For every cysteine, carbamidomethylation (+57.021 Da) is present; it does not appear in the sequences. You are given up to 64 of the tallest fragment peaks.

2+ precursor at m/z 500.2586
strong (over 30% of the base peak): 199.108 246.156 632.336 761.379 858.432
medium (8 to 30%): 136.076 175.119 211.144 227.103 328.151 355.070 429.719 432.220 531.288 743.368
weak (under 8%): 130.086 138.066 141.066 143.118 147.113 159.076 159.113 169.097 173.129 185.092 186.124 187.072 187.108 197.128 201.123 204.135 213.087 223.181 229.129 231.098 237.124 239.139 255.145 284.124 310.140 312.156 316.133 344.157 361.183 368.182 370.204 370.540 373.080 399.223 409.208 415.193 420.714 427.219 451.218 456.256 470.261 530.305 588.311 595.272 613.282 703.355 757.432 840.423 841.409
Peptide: [Acetyl]-VPETVADAR
Match confidence: very strong
Modifications: acetylation on the N-terminus | Chemical formula: C42H70N12O16 | Calculated monoisotopic mass: 998.5033 Da | Intensity explained: 81% | Backbone bonds with an ion: 8 of 8 | Protein's organism: Homo sapiens | Precursor neutral mass: 998.503 Da | Order not shown by the fragments: none
Identified fragments: 159.076 = int AD-CO, 173.129 = int TV-CO, 175.119 = y1, 187.072 = int AD, 199.108 = int PE-CO, 201.123 = int TV, 211.144 = a2, 213.087 = int ET-H2O, 227.103 = int PE, 229.129 = y2-NH3, 231.098 = int ET, 239.139 = b2, 246.156 = y2, 310.140 = int PET-H2O, 328.151 = int PET, 344.157 = y3-NH3, 361.183 = y3, 368.182 = b3, 415.193 = y4-NH3, 420.714 = y8-H2O(2+), 427.219 = int PETV, 429.719 = y8(2+), 432.220 = y4, 451.218 = b4-H2O, 531.288 = y5, 613.282 = int PETVAD, 632.336 = y6, 743.368 = y7-H2O, 761.379 = y7, 840.423 = y8-H2O, 841.409 = y8-NH3, 858.432 = y8

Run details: The sample originates from Homo sapiens. The sample: clinical group: histologically normal; time: fetal; material: ovary; extract: SDS-PAGE gel protein fractionation; method: gel fractionation, LTQ Orbitrap Velos; fraction: 24. Protein cleavage by trypsin. Fragmentation = HCD.